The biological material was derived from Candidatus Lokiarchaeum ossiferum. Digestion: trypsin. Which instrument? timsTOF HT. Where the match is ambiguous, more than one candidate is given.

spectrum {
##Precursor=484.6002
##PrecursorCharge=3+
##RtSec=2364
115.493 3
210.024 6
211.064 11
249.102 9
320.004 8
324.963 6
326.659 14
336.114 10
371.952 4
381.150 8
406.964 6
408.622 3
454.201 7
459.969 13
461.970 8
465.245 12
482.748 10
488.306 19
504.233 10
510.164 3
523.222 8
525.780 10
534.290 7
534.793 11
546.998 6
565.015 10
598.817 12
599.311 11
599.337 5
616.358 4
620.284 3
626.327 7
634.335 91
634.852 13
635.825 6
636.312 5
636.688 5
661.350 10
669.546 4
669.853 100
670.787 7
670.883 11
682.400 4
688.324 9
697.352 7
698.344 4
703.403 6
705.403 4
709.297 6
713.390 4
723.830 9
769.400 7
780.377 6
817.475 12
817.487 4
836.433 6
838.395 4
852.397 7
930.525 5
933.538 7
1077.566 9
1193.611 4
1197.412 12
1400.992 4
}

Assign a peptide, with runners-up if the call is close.
IAAEHNLSQLLDK
Confidence: 99%
Lower-ranked matches: none

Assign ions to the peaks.
mz,ion
381.150,int. EHN
482.748,b9++
488.306,y4
525.780,y9-NH3++
534.290,y9++
598.817,y10++
599.337,y5-NH3
616.358,y5
634.335,y11++
636.312,b6
661.350,y12-NH3++
669.853,y12++
703.403,y6
836.433,b8
930.525,y8
1077.566,b10

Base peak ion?
That's y12++ at m/z 669.853, in other words the last 12 residues (AAEHNLSQLLDK), charge 2+.

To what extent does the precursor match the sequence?
The theoretical value, m/z 484.5999, yields a relative error of +0.5 ppm.

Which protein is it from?
MalT-like TPR region domain-containing protein (NEF87_000465, A0ABY6HL99), residues 562 to 574.

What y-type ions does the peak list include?
y4, y5, y6, y8, y9, y10, y11 and y12.